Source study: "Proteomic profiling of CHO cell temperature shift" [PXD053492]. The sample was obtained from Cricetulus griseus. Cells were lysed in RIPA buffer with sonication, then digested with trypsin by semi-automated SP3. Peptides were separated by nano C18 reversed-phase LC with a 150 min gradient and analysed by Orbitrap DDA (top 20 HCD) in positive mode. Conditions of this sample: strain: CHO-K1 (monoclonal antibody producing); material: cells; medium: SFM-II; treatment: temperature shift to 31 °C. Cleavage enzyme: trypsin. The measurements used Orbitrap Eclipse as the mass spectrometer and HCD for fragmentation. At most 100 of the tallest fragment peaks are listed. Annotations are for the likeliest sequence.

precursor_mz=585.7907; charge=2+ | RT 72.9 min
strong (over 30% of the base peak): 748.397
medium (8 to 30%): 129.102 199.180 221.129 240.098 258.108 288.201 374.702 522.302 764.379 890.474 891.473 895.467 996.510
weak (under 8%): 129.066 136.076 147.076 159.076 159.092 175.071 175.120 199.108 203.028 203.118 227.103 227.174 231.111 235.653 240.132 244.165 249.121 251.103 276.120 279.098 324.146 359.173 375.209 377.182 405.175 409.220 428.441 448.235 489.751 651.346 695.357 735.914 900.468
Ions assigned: 175.12 (y1+ +R) | 409.22 (y3+ +AY) | 522.30 (y4+ +L) | 651.35 (y5+ +E) | 748.40 (y6+ +P) | 374.70 (y6++) | 895.47 (y7+ +F) | 448.24 (y7++) | 996.51 (y8+ +T) | 175.07 (b2+ +SS) | 276.12 (b3+ +T) | 489.75 (y8-H2O++) | 258.11 (b3-H2O+) | 405.18 (b4-H2O+) | 147.08 (a2+) | 199.11 (internal-PE-CO) | 221.13 (internal-TF-CO) | 227.10 (internal-PE) | 231.11 (internal-TF-H2O) | 249.12 (internal-TF) | 136.08 (Imm-Y)
Ranked matches:
1. SSTFPELAYR (99%)
Formula: C53H79N13O17 | Theoretical neutral mass: 1169.5717 Da | Error: -4.1 ppm | Explained intensity: 59% | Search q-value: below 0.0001 | Protein's organism: Cricetulus griseus